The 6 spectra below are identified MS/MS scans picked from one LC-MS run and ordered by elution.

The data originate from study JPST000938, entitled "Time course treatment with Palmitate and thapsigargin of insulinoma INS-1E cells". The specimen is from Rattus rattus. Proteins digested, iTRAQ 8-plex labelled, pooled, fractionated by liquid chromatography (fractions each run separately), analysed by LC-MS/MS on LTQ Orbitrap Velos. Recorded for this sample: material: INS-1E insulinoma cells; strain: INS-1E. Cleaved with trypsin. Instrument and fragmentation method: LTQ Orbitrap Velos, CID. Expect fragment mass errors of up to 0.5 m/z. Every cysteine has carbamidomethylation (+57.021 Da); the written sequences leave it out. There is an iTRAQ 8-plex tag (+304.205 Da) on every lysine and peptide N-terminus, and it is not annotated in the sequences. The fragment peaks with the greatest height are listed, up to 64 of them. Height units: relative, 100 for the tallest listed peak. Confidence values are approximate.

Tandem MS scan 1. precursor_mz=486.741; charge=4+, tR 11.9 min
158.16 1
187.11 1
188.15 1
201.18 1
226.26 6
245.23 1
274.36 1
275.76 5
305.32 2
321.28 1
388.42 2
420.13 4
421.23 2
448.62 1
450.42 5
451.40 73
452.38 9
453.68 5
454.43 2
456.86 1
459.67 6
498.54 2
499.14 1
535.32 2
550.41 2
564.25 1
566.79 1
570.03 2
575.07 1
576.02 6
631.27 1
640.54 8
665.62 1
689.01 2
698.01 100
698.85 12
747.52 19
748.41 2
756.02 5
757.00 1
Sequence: DDTM[Oxidation]HETEDVK
Estimated confidence: 0.98
Fragment assignments: 451.40 (y(1)); 226.26 (y(1)++); 275.76 (y(2)++); 420.13 (b(1)); 576.02 (b(7)++); 640.54 (b(8)++); 698.01 (b(9)++); 747.52 (b(10)++); 689.01 (b(9)-H2O++); 452.38 (y(1) isotope)

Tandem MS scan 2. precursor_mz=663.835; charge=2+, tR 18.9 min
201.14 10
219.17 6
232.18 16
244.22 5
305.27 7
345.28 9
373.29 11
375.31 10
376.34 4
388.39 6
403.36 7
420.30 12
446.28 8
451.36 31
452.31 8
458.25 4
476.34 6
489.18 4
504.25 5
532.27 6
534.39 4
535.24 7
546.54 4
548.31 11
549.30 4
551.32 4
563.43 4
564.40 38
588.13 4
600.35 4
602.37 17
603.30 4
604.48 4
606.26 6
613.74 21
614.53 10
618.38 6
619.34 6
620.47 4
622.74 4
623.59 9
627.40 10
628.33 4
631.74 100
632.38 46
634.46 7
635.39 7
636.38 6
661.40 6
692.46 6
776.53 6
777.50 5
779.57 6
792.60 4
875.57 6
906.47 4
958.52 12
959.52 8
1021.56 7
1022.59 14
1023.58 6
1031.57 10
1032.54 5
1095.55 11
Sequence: M[Oxidation]VDLGSGDGR
Estimated confidence: 0.90
Fragment assignments: 232.18 (y(2)); 548.31 (y(6)); 661.40 (y(7)); 776.53 (y(8)); 875.57 (y(9)); 551.32 (b(2)); 779.57 (b(4)); 1095.55 (b(8)); 549.30 (y(6) isotope)

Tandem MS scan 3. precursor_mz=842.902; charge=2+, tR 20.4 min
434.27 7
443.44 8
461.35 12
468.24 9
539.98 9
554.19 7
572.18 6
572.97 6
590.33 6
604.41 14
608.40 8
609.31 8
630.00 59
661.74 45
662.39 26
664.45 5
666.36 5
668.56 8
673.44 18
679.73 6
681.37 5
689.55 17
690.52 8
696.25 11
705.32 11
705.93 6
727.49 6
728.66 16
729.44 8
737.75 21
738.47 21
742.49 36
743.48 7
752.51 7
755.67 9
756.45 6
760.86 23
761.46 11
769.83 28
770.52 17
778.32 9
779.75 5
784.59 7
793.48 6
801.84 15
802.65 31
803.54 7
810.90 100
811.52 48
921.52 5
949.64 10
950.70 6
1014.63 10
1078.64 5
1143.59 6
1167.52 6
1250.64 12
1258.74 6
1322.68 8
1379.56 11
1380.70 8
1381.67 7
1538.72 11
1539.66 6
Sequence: RVEIM[Oxidation]EEDSEQ
Estimated confidence: 0.99
Fragment assignments: 461.35 (b(1)); 689.55 (b(3)); 802.65 (b(4)); 949.64 (b(5)); 1078.64 (b(6)); 539.98 (b(6)++); 604.41 (b(7)++); 1322.68 (b(8)); 1538.72 (b(10)); 590.33 (y(5)-NH3); 784.59 (b(4)-H2O); 921.52 (a(5)); 661.74 (a(3) or b(8)++); 690.52 (b(3) isotope); 803.54 (b(4) isotope); 950.70 (b(5) isotope); 1539.66 (b(10) isotope)

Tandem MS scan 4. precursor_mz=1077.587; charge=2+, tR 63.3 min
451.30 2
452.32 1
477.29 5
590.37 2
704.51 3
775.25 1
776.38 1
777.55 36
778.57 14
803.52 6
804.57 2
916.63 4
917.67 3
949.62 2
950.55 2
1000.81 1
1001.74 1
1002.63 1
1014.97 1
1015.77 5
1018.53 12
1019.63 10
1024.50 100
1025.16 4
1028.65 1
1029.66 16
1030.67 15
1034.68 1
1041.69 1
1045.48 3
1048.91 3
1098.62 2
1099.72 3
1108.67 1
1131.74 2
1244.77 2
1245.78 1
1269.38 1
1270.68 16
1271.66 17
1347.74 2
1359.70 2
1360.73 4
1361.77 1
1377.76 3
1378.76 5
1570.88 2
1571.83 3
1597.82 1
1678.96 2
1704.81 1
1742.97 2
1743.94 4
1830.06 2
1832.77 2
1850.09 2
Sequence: GDINVCIVGDPSTAK
Estimated confidence: 0.90
Fragment assignments: 477.29 (b(2)); 704.51 (b(4)); 803.52 (b(5)); 1347.74 (b(10)); 804.57 (b(5) isotope)

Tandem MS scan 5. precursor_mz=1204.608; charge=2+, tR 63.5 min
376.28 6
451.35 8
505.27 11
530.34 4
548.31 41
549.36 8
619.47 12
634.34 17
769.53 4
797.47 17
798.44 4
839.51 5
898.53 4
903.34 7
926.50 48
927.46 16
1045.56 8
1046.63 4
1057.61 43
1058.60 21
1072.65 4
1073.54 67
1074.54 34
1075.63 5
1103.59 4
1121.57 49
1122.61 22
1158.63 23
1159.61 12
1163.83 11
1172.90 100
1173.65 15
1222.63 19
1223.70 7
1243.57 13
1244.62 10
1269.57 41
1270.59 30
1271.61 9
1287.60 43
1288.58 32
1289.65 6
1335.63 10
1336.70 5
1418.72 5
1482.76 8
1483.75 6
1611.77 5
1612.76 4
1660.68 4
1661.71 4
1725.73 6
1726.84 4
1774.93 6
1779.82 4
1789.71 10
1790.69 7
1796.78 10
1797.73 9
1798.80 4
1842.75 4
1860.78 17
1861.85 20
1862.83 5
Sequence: AEEYEFLTPM[Oxidation]EEAPK
Estimated confidence: 0.99
Fragment assignments: 451.35 (y(1)); 548.31 (y(2)); 619.47 (y(3)); 1121.57 (y(7)); 1222.63 (y(8)); 1335.63 (y(9)); 1482.76 (y(10)); 1611.77 (y(11)); 1774.93 (y(12)); 376.28 (b(1)); 505.27 (b(2)); 634.34 (b(3)); 797.47 (b(4)); 926.50 (b(5)); 1073.54 (b(6)); 1287.60 (b(8)); 1660.68 (b(11)); 1789.71 (b(12)); 1860.78 (b(13)); 530.34 (y(2)-H2O); 1103.59 (y(7)-H2O); 1269.57 (b(8)-H2O); 1842.75 (b(13)-H2O); 769.53 (a(4)); 898.53 (a(5)); 1045.56 (a(6)); 1158.63 (a(7)); 549.36 (y(2) isotope); 798.44 (b(4) isotope); 927.46 (b(5) isotope); 1074.54 (b(6) isotope); 1122.61 (y(7) isotope); 1223.70 (y(8) isotope); 1270.59 (b(8)-H2O isotope); 1288.58 (b(8) isotope); 1336.70 (y(9) isotope); 1483.75 (y(10) isotope); 1612.76 (y(11) isotope); 1661.71 (b(11) isotope); 1790.69 (b(12) isotope); 1861.85 (b(13) isotope)

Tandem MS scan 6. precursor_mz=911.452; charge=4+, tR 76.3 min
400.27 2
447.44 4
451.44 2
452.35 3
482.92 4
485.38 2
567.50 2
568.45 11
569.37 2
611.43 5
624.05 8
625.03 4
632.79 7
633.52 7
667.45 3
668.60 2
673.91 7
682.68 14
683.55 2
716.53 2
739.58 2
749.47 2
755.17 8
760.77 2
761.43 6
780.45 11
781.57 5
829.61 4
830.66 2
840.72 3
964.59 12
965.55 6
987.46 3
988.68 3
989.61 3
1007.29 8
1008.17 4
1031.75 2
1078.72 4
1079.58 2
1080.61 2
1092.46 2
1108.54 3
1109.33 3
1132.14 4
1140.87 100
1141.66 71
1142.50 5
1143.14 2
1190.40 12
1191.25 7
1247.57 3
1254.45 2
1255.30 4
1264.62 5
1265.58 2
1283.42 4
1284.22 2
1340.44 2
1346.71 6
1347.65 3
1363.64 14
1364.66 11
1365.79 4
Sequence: M[Oxidation]NTLLANGEVPGLFEGDEYATLM[Oxidation]TQCK
Estimated confidence: 0.99
Fragment assignments: 451.44 (y(1)); 611.43 (y(2)); 987.46 (y(5)); 1007.29 (y(14)++); 1140.87 (y(17)++); 1190.40 (y(18)++); 452.35 (b(1)); 667.45 (b(3)); 780.45 (b(4)); 964.59 (b(6)); 1078.72 (b(7)); 568.45 (b(8)++); 1264.62 (b(9)); 1363.64 (b(10)); 682.68 (b(10)++); 1346.71 (b(10)-NH3); 781.57 (b(4) isotope); 965.55 (b(6) isotope); 1079.58 (b(7) isotope); 1265.58 (b(9) isotope); 1347.65 (b(10)-NH3 isotope); 1364.66 (b(10) isotope)